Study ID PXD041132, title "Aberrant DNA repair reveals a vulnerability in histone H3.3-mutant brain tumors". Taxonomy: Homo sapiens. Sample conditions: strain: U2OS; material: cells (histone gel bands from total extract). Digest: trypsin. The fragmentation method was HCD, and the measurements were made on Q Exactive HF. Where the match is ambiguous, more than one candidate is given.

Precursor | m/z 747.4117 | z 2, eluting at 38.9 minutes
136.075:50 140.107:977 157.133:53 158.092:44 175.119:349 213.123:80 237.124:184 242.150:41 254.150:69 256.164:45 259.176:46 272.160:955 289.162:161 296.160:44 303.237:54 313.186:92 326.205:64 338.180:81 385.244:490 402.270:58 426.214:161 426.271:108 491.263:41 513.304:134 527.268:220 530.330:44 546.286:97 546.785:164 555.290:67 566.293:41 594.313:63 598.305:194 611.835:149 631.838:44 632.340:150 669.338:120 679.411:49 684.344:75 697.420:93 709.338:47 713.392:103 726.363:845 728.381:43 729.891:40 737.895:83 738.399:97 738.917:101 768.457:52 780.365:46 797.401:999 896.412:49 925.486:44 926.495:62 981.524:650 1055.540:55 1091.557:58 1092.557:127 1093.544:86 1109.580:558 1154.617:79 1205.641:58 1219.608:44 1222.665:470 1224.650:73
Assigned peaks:
175.119: y1 +R
289.162: y2 +N
527.268: y4 +TH
598.305: y5 +A
669.338: y6 +A
726.363: y7 +G
797.401: y8 +A
981.524: y9 +K[+56.0262]
491.263: y9^2
1109.580: y10 +Q
555.290: y10^2
1222.665: y11 +L
611.835: y11^2
272.160: b2 +SK[+56.0262]
385.244: b3 +L
513.304: b4 +Q
697.420: b5 +K[+56.0262]
768.457: b6 +A
158.092: y1-17
709.338: y7-17
780.365: y8-17
1091.557: y10-18
1092.557: y10-17
546.286: y10-18^2
546.785: y10-17^2
254.150: b2-18
679.411: b5-18
738.399: parent-18^2
242.150: int(LQ)
256.164: int(K[+56.0262]A)
313.186: int(QK[+56.0262])
426.271: int(K[+56.0262]LQ)
Candidate sequences:
  SK[+56.0262]LQK[+56.0262]AGAATHNR (prob. 90%)
Elemental formula: C63H108N22O20
Calculated mass: 1492.8110 Da
Bond coverage: 10 of 12
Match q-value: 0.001
From protein: Polyhomeotic-like protein 2 (PHC2, Q8IXK0)
Protein positions: 685-697
Species: Homo sapiens
Neutral mass: 1492.809 Da
Order not shown by the fragments: S1-K2, T10-H11